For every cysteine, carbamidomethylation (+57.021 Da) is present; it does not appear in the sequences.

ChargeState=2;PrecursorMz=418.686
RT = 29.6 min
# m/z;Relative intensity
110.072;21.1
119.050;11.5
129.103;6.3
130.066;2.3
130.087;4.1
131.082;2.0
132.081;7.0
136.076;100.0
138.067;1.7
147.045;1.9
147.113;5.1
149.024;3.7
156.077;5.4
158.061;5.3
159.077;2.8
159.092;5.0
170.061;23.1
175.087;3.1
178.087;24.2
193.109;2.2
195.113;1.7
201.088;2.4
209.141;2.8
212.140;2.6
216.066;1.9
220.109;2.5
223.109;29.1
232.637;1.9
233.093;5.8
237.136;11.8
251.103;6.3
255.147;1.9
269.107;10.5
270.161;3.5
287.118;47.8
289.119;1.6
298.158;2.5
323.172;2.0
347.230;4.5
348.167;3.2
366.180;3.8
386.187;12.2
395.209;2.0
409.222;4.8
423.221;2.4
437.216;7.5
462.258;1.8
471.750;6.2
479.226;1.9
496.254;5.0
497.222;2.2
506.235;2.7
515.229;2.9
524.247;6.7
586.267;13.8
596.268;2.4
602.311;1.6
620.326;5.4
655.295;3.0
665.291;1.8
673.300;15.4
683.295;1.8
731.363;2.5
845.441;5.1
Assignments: 287.118: y2 +HM, 386.187: y3 +V, 515.229: y4 +E, 586.267: y5 +A, 673.300: y6 +S, 251.103: b2 +YS, 269.107: y2-H2O, 497.222: y4-H2O, 655.295: y6-H2O, 233.093: b2-H2O, 223.109: a2, 131.082: internal SA-CO, 159.077: internal SA, 201.088: internal AE, 209.141: internal VH-CO, 237.136: internal VH, 348.167: internal EVH-H2O, 366.180: internal EVH, 437.216: internal AEVH, 110.072: immonium H, 136.076: immonium Y
Proposed peptides:
  YSAEVHM - secure
Mods: none; Elemental formula: C36H53N9O12S; Theoretical neutral mass: 835.3534 Da; Share of listed intensity explained: 61%; Bond coverage: 5 of 6; Protein match: Cathepsin O (CTSO, P43234); Protein positions: 95-101; Measured neutral mass: 835.357 Da; Stretches of unproven order: H6-M7

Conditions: Material from Homo sapiens was analysed. For these spectra the fragmentation method was HCD.